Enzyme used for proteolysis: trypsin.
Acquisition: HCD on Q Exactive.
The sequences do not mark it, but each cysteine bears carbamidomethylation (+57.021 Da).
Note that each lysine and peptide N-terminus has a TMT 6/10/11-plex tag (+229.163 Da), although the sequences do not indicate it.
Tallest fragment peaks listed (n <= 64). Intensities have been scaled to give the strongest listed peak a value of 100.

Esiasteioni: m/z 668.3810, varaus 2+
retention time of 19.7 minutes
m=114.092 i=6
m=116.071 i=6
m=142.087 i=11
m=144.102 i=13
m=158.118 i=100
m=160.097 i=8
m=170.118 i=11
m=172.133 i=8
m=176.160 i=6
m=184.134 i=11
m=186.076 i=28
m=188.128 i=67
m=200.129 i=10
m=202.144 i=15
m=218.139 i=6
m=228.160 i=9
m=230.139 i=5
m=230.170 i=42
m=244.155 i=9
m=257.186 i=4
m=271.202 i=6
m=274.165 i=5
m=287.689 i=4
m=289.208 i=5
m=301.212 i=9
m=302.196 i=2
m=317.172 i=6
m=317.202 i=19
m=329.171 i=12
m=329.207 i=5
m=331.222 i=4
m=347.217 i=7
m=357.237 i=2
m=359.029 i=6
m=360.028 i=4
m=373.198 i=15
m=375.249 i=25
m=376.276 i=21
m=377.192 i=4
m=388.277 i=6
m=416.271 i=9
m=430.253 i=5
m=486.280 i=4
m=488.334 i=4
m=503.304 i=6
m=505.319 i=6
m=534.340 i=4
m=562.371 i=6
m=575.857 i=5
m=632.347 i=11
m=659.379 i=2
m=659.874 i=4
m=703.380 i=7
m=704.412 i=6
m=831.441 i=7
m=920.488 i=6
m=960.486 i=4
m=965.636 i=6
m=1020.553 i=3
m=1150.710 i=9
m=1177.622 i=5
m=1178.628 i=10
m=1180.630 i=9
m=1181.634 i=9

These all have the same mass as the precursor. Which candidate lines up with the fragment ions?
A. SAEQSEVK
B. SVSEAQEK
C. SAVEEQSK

Answer B: SVSEAQEK. Number of matched b and y ions: 3 for A, 11 for B and 3 for C.

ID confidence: high
Annotated peaks: 230.170 is intact tag; 289.208 is a1; 317.202 is b1; 376.276 is y1; 388.277 is a2; 416.271 is b2; 503.304 is b3; 505.319 is y2; 632.347 is b4; 659.379 is prec-18^2+; 659.874 is prec-17^2+; 703.380 is b5; 704.412 is y4; 831.441 is b6; 920.488 is y6; 960.486 is b7